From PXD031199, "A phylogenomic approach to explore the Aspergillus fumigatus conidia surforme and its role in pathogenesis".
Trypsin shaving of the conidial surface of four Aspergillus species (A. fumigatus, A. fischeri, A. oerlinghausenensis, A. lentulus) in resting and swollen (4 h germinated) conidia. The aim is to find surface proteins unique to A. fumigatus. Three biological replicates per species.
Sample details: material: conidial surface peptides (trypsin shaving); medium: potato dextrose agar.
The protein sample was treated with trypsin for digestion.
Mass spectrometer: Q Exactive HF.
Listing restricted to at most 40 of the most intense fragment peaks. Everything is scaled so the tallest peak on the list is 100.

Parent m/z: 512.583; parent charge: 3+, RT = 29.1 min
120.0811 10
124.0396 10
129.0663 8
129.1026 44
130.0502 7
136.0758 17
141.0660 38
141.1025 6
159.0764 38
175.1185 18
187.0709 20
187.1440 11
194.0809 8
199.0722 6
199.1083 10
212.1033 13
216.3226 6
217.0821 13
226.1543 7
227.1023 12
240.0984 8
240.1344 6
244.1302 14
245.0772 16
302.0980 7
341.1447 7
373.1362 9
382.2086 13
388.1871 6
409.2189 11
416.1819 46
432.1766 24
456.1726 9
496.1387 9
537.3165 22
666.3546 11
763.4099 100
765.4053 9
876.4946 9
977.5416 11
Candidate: GEDEQTIPEKYAR [firm]
Modified residues: none
Elemental formula: C65H102N18O25
Bond coverage: 9 of 12
Neutral mass: 1534.727 Da
Termini: one end was not made by the enzyme
Fragment ions:
m/z 136.08: imm(Y)
m/z 159.08: a2
m/z 175.12: y1
m/z 187.07: b2
m/z 199.11: internal PE-CO
m/z 217.08: internal ED-CO
m/z 227.10: internal PE
m/z 245.08: internal ED
m/z 302.10: b3
m/z 373.14: internal DEQ
m/z 382.21: y6^2+
m/z 409.22: y3
m/z 537.32: y4
m/z 666.35: y5
m/z 763.41: y6
m/z 876.49: y7
m/z 977.54: y8